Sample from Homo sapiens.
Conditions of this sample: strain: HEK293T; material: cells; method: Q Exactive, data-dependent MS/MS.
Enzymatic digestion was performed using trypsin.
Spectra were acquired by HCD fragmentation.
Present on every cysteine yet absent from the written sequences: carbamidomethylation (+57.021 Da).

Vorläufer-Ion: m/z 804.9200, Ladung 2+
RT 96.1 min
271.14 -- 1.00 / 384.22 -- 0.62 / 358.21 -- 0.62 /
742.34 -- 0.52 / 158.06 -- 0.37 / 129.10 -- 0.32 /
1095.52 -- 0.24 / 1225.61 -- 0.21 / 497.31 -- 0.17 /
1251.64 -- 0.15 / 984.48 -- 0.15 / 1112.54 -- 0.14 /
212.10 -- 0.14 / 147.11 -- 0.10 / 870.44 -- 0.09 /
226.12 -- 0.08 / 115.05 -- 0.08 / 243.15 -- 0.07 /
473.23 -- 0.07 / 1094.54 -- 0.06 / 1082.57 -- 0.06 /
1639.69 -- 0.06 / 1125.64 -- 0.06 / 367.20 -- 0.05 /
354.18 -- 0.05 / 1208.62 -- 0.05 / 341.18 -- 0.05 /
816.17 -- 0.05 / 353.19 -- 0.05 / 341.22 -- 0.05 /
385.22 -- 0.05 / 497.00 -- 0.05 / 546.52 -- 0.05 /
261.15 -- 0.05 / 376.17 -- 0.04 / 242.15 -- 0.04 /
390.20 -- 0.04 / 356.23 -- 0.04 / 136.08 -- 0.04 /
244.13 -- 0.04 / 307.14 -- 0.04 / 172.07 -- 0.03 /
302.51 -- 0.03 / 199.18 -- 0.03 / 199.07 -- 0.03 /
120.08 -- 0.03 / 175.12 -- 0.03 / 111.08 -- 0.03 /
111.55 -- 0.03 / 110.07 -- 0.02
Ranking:
#1 [Carbamyl]-NLLIQNKPGDDPNK (99%)
Share of listed intensity explained: 81% | Organism: Homo sapiens | Order not shown by the fragments: P8-D10
Peak annotations: b2 = 271.14, b3 = 384.22, y3 = 358.21, y7 = 742.34, b1 = 158.06, y1-18 = 129.10, y10-17 = 1095.52, y11 = 1225.61, b4 = 497.31, b11 = 1251.64, y9 = 984.48, y10 = 1112.54, internal PN = 212.10, y1 = 147.11, y8 = 870.44, a2 = 243.15, y4 = 473.23, b3-17 = 367.20, y3-17 = 341.18, y2 = 261.15, internal IQ = 242.15, a3 = 356.23, y2-17 = 244.13